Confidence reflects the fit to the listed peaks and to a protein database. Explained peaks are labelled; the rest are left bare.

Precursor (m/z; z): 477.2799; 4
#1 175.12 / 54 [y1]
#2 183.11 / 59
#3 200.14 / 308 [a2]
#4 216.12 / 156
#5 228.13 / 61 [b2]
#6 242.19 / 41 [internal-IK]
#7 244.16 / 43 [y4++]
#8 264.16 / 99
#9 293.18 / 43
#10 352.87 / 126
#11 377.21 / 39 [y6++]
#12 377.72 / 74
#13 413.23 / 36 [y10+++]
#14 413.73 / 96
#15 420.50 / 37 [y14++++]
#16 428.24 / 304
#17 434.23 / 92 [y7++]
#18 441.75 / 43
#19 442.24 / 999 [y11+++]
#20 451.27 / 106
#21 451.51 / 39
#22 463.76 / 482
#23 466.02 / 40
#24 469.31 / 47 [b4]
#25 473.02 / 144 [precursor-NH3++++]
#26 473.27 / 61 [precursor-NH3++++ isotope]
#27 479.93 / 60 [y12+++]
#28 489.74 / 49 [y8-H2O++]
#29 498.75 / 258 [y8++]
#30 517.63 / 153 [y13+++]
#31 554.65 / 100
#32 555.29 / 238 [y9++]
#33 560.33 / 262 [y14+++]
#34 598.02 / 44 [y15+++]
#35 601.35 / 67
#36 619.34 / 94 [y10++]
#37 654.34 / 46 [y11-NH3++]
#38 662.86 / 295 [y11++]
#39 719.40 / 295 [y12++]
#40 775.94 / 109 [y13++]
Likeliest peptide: NIKIISKIENHEGVRR, high
PTMs: none
Calculated mass: 1905.0908 Da
Precursor mass error: -0.2 ppm
Share of listed intensity explained: 68%
Backbone bonds with an ion: 12 of 15
Source protein: Pyruvate kinase PKM (PKM, P14618)
Residues: 264-279
Observed mass: 1905.090 Da
Order taken from the database: H11-E12, G13-R15

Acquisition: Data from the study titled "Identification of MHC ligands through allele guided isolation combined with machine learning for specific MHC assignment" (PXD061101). The sample was taken from Homo sapiens. W6/32 immunoprecipitation of MHC class I from CHAPS lysates, TFA elution, split onto C18 Sep-Pak with 5/20/35/50% ACN or sequential elution, C18 desalting; nanoLC (EASY-nLC 1200, C18-AQ, 44 min) on Orbitrap Exploris 480 / Q Exactive, DDA. The sample: strain: LP-1; material: cell line MHC class I immunopeptides; extract: 35% acetonitrile C18 elution. Prep note: protease digestion skipped. Fragment ions were generated by HCD.